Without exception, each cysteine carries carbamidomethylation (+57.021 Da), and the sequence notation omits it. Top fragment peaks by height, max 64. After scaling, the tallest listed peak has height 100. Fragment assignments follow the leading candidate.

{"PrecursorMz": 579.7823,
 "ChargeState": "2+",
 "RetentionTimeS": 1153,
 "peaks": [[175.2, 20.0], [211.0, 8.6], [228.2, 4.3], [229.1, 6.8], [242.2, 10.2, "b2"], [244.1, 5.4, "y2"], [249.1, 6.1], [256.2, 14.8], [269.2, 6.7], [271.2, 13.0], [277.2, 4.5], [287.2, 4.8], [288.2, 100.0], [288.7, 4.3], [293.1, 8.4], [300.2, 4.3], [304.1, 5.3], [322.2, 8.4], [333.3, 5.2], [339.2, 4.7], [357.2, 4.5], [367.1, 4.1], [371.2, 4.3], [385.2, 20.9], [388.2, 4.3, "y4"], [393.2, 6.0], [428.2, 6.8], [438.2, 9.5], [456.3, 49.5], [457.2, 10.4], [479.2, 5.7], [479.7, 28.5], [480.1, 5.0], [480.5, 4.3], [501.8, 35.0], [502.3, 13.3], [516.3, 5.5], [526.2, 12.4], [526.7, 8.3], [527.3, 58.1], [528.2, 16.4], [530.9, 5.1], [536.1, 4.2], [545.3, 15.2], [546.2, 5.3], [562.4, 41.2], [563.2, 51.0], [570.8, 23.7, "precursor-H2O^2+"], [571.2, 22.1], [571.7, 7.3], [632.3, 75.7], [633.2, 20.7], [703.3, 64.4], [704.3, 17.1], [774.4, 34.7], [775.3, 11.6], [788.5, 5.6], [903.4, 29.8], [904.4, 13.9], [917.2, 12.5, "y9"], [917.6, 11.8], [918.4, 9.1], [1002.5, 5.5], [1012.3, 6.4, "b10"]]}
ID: LQEEAEAGSPK, 70%

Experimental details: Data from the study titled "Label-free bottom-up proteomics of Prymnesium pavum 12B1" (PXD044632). The biological material was derived from Prymnesium parvum. Sample details: strain: 12B1; material: lyophilized cell pellet; extract: tryptic peptides (urea/SDS lysate). The digestion used trypsin. Fragmentation by CID; spectra measured on Orbitrap Fusion. MS2 resolution: low (0.5 m/z tolerance).